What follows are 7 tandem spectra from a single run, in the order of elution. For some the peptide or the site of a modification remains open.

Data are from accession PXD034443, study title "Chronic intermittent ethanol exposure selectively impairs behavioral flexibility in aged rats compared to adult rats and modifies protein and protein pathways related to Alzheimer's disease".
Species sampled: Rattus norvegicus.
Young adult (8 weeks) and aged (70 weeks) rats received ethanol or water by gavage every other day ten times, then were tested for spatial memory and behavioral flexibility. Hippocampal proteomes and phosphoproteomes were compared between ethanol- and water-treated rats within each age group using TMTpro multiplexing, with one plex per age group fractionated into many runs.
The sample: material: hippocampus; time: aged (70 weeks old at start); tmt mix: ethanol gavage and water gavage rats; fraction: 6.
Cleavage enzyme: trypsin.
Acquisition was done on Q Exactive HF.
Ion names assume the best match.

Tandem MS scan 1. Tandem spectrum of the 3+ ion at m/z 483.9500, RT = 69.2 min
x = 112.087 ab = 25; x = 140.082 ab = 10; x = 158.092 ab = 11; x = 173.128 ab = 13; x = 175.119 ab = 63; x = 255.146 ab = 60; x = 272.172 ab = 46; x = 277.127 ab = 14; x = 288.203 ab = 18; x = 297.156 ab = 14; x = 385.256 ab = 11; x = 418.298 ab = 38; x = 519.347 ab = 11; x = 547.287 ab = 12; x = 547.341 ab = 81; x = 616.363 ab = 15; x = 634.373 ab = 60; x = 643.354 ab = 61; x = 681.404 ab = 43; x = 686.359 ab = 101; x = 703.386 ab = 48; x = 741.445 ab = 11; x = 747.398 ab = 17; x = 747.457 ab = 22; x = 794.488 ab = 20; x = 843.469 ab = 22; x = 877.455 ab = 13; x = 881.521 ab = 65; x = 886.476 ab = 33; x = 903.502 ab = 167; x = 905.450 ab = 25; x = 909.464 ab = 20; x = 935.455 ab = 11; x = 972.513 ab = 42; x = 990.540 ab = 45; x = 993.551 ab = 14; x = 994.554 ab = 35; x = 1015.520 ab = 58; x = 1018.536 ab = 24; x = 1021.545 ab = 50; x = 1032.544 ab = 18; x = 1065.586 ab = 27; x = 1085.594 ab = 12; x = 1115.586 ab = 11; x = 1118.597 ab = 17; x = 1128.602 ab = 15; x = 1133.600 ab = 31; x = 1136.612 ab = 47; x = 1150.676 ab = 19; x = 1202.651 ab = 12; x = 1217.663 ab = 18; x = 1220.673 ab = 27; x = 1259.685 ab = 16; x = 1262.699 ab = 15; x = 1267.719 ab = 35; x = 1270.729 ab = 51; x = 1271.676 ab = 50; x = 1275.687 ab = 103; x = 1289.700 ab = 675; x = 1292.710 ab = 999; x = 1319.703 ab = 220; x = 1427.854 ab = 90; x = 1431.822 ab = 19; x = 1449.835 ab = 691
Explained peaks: no ion series assigned
Candidate: none found

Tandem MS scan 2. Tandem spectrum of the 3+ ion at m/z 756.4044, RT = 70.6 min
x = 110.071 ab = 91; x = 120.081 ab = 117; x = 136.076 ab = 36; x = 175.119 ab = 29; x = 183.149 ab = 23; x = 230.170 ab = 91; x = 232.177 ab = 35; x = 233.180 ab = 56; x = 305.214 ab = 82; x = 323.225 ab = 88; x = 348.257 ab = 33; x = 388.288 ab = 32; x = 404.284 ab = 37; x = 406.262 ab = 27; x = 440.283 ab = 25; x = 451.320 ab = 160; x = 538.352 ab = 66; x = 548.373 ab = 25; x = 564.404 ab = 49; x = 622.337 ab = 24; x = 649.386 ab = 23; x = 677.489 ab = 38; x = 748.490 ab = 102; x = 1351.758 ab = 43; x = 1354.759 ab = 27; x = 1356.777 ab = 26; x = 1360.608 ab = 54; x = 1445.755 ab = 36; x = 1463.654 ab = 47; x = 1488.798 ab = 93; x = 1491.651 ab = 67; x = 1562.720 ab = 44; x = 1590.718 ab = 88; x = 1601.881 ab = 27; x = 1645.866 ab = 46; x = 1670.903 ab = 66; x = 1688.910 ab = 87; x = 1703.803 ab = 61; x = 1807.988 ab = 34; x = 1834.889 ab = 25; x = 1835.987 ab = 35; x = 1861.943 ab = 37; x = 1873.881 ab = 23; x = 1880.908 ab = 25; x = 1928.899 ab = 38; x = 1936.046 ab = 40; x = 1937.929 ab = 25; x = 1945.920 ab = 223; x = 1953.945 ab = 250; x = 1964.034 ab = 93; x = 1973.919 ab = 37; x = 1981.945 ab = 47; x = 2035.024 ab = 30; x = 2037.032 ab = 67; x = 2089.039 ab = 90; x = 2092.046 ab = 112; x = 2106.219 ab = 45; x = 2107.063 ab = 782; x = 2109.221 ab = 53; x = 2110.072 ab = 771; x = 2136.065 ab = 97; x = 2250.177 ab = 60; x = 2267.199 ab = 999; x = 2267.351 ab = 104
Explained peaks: no ion series assigned
Candidate: no peptide assigned

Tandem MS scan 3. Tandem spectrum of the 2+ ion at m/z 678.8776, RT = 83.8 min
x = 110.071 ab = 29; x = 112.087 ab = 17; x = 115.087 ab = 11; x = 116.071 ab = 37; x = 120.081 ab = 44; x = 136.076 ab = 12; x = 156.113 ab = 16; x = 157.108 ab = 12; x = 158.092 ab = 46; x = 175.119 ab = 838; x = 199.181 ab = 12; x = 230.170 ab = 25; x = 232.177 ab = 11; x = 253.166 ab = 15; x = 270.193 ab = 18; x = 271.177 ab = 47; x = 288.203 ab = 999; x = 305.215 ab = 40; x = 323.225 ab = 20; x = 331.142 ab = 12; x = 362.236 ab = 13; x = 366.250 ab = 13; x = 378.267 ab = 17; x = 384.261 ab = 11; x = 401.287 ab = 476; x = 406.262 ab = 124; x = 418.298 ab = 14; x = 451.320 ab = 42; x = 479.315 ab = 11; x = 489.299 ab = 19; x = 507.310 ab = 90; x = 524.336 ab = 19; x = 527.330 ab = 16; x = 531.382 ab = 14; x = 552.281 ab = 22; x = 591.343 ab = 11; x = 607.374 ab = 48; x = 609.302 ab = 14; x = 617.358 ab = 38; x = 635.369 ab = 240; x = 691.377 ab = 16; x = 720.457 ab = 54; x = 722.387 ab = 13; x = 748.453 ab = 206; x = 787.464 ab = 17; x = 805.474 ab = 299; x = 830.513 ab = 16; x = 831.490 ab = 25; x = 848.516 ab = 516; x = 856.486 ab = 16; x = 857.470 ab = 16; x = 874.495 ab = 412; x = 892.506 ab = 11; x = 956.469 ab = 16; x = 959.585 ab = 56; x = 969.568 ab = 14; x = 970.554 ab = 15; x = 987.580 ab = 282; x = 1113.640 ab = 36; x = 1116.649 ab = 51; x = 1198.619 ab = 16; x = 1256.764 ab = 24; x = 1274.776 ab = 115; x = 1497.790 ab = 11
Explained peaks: y1 +R 175.119 | y2 +L 288.203 | y3 +L 401.287 | y4 +C[+47.9847] 552.281 | y5 +G 609.302 | y6 +I 722.387 | b1 +[+304.2071]-T 406.262 | b2 +T 507.310 | b3 +Q 635.369 | b4 +I 748.453 | b5 +G 805.474 | b6 +C[+47.9847] 956.469 | y1-18 157.108 | y1-17 158.092 | y2-18 270.193 | y2-17 271.177 | y3-17 384.261 | b2-18 489.299 | b3-18 617.358 | b5-18 787.464 | a1 378.267 | a2 479.315 | a3 607.374 | a4 720.457 | imm. R-17 112.087 | cleaved tag 305.215
Candidate: [+304.2071]-TTQIGC[+47.9847]LLR [very likely, 90%]
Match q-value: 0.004
Protein: AP-2 complex subunit alpha-2 (Ap2a2, P18484)
Protein's organism: Rattus norvegicus

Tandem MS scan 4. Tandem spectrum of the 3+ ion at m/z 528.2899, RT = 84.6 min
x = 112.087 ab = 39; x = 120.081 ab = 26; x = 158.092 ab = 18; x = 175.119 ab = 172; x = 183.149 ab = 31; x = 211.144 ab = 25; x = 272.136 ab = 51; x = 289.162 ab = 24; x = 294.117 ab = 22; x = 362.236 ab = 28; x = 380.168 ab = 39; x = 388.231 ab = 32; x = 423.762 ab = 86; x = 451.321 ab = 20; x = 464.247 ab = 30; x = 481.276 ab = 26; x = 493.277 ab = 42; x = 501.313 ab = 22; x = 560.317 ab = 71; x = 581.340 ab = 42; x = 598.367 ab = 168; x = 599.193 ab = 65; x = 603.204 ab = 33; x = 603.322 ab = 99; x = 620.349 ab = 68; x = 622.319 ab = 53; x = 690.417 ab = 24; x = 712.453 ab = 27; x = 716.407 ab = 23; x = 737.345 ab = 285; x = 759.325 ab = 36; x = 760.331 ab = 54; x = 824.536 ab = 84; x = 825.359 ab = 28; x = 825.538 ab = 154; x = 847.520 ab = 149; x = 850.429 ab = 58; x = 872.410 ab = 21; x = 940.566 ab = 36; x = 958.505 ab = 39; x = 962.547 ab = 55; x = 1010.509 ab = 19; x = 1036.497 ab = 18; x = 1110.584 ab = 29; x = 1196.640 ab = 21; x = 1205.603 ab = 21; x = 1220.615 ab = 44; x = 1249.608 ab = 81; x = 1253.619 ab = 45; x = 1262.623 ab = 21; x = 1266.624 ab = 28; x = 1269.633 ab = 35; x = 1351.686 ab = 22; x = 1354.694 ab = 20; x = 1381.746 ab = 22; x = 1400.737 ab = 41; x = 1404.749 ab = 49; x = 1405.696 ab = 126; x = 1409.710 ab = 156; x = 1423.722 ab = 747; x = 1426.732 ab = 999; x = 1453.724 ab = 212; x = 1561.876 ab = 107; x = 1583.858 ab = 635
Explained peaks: y1 +R 175.119 | y2 +N 289.162 | y3 +V 388.231 | y4 +L 501.313 | y5 +P 598.367 | y7 +LI 824.536 | y8^2 +D[+21.9819] 481.276 | b1 +[+304.2071]-G 362.236 | b2 +M 493.277 | b3 +E 622.319 | b4 +D[+21.9819] 759.325 | b5 +L 872.410 | y1-17 158.092 | y2-17 272.136 | y5-17 581.340 | imm. R-17 112.087
Candidate: [+304.2071]-GMEDLIPLVNR and a sodium ion in place of a proton (+21.982 Da), position not fixed by the fragments [toss-up, 40%]

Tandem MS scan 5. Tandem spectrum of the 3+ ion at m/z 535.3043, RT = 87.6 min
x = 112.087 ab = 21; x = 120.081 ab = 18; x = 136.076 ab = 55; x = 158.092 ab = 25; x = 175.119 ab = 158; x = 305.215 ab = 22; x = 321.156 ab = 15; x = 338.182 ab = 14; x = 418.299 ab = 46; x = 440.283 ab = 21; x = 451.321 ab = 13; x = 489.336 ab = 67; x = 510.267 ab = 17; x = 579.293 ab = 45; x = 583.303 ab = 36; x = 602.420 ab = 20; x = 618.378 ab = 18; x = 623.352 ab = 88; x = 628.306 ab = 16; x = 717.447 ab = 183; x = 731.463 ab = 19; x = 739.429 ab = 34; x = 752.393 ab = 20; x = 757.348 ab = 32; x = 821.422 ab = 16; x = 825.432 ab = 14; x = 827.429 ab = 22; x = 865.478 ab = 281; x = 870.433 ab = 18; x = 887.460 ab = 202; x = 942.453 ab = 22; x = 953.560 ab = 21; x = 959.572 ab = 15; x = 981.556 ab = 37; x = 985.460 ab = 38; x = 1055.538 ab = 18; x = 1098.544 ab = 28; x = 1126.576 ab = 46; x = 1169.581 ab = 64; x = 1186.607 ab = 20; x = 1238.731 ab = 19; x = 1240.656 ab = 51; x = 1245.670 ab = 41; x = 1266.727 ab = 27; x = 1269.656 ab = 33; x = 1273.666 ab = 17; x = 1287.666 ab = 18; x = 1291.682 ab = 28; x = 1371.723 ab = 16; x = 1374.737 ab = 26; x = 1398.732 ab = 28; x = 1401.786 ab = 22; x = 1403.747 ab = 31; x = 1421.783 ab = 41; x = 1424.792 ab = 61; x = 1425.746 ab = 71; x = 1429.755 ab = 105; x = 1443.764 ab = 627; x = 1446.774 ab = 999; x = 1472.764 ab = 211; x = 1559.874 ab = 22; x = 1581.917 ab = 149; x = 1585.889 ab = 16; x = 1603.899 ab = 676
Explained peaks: y1 +R 175.119 | y2 +Y 338.182 | y4 +AT 510.267 | y5 +I 623.352 | y7 +IE[+21.9819] 887.460 | y10 +ALD 1186.607 | b1 +[+304.2071]-L 418.299 | b2 +A 489.336 | b3 +L 602.420 | b4 +D 717.447 | b6 +IE[+21.9819] 981.556 | b9 +IAT 1266.727 | y1-17 158.092 | y2-17 321.156 | y6-17 757.348 | y7-17 870.433 | y8-17 985.460 | y9-17 1098.544 | y10-17 1169.581 | a6 953.560 | a9 1238.731 | precursor 1603.899 | imm. R-17 112.087 | imm. Y 136.076 | cleaved tag 305.215
Candidate: [+304.2071]-LALDIEIATYR with a sodium ion in place of a proton (+21.982 Da); the site is not settled [very likely, 90%]

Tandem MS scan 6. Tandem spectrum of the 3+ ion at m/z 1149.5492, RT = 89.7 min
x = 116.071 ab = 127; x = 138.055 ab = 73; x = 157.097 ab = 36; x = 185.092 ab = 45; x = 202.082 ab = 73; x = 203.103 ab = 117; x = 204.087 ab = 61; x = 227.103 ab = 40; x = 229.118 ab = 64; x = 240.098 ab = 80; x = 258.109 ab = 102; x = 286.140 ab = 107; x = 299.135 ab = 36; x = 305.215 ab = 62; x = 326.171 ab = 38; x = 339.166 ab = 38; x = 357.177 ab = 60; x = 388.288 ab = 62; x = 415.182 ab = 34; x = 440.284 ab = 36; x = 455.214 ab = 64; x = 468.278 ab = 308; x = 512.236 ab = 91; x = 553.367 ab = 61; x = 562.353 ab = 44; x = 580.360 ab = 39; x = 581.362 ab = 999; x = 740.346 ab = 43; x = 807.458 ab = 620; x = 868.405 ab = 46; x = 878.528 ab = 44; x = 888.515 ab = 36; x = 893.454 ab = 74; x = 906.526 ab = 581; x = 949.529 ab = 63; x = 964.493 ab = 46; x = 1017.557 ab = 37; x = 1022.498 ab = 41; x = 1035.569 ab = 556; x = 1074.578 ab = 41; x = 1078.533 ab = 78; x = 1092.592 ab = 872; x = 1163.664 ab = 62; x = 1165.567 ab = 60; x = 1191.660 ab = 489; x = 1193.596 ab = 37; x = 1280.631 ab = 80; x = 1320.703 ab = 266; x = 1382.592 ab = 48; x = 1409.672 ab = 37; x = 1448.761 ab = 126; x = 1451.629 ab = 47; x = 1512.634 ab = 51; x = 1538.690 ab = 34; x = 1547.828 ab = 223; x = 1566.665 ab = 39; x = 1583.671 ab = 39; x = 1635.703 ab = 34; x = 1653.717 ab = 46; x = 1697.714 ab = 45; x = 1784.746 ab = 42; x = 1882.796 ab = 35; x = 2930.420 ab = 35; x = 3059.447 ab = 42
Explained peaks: y1 +P 116.071 | y2 +S 203.103 | y6 949.529 | y8 +DE 1193.596 | y9 +S 1280.631 | y10 +E 1409.672 | b1 +[+304.2071]-Y 468.278 | b2 +I 581.362 | b4 +PE 807.458 | b5 +V 906.526 | b6 +E 1035.569 | b7 +G 1092.592 | b8 +V 1191.660 | b9 +E 1320.703 | b10 +Q 1448.761 | b11 +V 1547.828 | b20 2930.420 | b21 +E 3059.447 | y2-18 185.092 | y3-18 299.135 | y14-17 1882.796 | b5-18 888.515 | b6-18 1017.557 | b7-18 1074.578 | a1 440.284 | a2 553.367 | a5 878.528 | a8 1163.664 | internal-GV 157.097 | internal-NS 202.082 | internal-PE 227.103 | internal-EV 229.118 | internal-EQ-18 240.098 | internal-EQ 258.109 | internal-VEG 286.140 | internal-PEV 326.171 | internal-VEQ-18 339.166 | internal-VEQ 357.177 | internal-EVEG 415.182 | internal-PEVE 455.214 | internal-PEVEG 512.236 | internal-EK[+304.2071] 562.353 | cleaved tag 305.215
Candidate: [+304.2071]-YIPEVEGVEQVMDDEESDEK[+304.2071]EANSP [near certain, 99%]
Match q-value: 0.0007

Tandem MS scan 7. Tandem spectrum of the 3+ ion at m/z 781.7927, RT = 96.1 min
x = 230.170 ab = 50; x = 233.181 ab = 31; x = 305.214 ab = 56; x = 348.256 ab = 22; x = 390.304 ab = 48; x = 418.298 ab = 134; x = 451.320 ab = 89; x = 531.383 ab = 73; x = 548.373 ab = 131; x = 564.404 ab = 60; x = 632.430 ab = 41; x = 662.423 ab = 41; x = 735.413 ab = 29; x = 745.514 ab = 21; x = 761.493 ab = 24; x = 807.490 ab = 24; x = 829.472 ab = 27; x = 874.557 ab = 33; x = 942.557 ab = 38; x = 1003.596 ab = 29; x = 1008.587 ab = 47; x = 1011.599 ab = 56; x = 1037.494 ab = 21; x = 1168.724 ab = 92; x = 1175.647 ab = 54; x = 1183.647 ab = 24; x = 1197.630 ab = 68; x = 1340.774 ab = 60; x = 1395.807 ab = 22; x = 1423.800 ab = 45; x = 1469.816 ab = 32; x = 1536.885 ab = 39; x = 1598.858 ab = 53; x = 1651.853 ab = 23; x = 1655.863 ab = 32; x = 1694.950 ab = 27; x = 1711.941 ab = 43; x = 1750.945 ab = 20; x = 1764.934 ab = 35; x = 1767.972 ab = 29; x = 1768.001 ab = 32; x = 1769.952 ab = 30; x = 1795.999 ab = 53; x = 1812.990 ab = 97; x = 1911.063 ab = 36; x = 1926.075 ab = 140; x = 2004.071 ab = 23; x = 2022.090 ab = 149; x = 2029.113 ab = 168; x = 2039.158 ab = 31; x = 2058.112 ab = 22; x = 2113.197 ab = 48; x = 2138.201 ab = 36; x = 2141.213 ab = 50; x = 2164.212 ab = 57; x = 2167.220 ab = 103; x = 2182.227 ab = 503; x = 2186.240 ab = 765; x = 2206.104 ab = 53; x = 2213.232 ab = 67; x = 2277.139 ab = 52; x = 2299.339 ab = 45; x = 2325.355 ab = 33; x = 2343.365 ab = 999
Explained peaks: y1 +K[+304.2071] 451.320 | y2 +P 548.373 | y5 +TGT 807.490 | y10 1340.774 | y11 +E 1469.816 | y11^2 735.413 | y12 +E 1598.858 | y13 +L 1711.941 | y14 +T 1812.990 | y15 +I 1926.075 | b1 +[+304.2071]-I 418.298 | b2 +I 531.383 | b3 +T 632.430 | b4 +L 745.514 | b5 +E 874.557 | b6 +E 1003.596 | b8 +GD[+21.9819] 1197.630 | b10 +LI 1423.800 | b11 +L 1536.885 | b13 +TG 1694.950 | b14 +T 1795.999 | a1 390.304 | a10 1395.807 | a14 1768.001 | precursor 2343.365 | cleaved tag 305.214
Candidate: [+304.2071]-IITLEEGDLILTGTPK[+304.2071] with a sodium ion in place of a proton (+21.982 Da) (unlocalised) [very likely, 90%]
Protein: Oxaloacetate tautomerase FAHD1, mitochondrial (Fahd1, Q6AYQ8)
Protein's organism: Rattus norvegicus